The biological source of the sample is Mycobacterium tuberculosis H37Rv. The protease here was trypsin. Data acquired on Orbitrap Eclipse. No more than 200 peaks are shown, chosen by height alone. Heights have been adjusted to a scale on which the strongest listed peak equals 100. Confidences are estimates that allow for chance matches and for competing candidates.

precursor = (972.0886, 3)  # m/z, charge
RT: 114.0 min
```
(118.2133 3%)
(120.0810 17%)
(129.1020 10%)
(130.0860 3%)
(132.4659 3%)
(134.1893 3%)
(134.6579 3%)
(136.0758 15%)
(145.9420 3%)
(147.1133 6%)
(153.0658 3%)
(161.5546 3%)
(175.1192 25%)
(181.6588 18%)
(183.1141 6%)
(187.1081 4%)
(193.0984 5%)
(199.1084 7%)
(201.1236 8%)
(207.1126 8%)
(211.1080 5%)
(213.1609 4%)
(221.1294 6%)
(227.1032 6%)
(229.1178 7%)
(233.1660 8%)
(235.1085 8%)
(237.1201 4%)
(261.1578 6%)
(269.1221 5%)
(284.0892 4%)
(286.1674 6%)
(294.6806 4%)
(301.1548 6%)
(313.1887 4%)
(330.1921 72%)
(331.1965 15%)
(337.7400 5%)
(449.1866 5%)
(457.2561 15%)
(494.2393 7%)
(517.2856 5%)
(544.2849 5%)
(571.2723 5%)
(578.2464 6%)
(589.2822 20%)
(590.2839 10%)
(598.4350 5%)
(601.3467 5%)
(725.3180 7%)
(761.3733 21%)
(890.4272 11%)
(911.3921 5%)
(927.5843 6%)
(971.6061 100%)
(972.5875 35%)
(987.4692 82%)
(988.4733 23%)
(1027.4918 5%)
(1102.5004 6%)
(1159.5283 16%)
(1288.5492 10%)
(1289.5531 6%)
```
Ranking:
* AYLDDFWDSADVEVEGDPEC[+57.0215]QQAVR (prob. 0.99)
Molecular formula: C125H180N32O47S; Backbone bonds with an ion: 12 of 24; From protein: Uncharacterized glycosyl hydrolase Rv3401 (Rv3401, P9WN13); Location: 303-327; Residues whose order the peaks leave open: A1-Y2, L3-D5, D8-V14, Q21-V24
Labelled peaks: 987.4692 is y8; 175.1192 is y1; 988.4733 is y8 iso1; 761.3733 is y6; 120.0810 is immonium F; 1159.5283 is y10; 136.0758 is immonium Y; 890.4272 is y7; 1288.5492 is y11; 207.1126 is a2; 201.1236 is LD-28 internal; 235.1085 is b2; 229.1178 is LD internal; 199.1084 is PE-28 internal; 725.3180 is b6; 494.2393 is y8^2; 227.1032 is PE internal; 1102.5004 is y9; 578.2464 is b5; 1289.5531 is y11 iso1; 601.3467 is y5; 911.3921 is b7; 449.1866 is DFW internal